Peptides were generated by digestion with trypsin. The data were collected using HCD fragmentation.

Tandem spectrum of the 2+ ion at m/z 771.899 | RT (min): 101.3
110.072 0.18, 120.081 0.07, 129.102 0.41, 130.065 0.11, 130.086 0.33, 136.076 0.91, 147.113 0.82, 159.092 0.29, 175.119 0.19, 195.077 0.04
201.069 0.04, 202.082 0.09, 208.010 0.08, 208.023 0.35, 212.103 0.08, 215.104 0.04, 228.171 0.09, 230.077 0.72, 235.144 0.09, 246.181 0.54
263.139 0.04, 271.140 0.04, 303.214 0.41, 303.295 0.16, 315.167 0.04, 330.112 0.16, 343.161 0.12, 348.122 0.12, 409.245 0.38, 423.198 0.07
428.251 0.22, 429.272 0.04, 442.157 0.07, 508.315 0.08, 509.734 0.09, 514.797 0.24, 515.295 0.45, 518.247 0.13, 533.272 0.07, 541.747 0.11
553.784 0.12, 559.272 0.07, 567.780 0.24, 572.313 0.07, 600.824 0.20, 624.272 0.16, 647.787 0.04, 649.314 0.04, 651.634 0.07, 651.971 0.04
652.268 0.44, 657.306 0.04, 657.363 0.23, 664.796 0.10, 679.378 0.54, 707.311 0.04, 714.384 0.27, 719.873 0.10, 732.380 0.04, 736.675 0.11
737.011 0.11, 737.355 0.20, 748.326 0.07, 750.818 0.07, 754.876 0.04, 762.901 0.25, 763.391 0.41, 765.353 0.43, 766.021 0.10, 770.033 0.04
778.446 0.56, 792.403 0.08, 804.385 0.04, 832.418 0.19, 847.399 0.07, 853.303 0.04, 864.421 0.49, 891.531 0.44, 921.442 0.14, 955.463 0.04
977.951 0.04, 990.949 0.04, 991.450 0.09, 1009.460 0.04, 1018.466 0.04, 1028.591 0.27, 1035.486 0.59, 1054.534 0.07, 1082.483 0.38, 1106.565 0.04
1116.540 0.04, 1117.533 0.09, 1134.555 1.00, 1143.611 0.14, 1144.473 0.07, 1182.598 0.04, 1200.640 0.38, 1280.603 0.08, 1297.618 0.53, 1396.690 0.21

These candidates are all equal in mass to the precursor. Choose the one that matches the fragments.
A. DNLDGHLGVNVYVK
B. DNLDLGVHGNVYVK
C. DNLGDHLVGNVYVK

C, sequence DNLGDHLVGNVYVK. Count the b and y ions that match: 24 for A, 20 for B and 28 for C.

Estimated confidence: 0.99
Assigned peaks: 1134.555 b11, 136.076 imm Y, 147.113 y1, 230.077 b2, 1035.486 b10, 778.446 y7, 246.181 y2, 679.378 y6, 1297.618 b12, 864.421 b8, 891.531 y8, 652.268 b6, 765.353 b7, 129.102 y1-H2O, 763.391 precursor-NH3^2, 1200.640 y11, 409.245 y3, 130.086 y1-NH3, 714.384 y13^2, 1028.591 y9, 762.901 precursor-H2O^2, 567.780 b11^2, 514.797 y9^2, 657.363 y12^2, 1396.690 b13, 600.824 y11^2, 737.355 a7, 110.072 imm H, 624.272 a6, 1143.611 y10, 921.442 b9, 518.247 b10^2, 343.161 b3, 228.171 y2-H2O, 509.734 b10-NH3^2, 235.144 int VY-CO, 1117.533 b11-NH3, 202.082 a2, 1280.603 b12-NH3, 508.315 y4, 748.326 b7-NH3, 847.399 b8-NH3, 572.313 y10^2, 423.198 int LGDH, 559.272 b11-NH3^2, 271.140 int VGN, 1106.565 a11, 1116.540 b11-H2O, 315.167 a3, 1018.466 b10-NH3, 649.314 b12^2, 263.139 int VY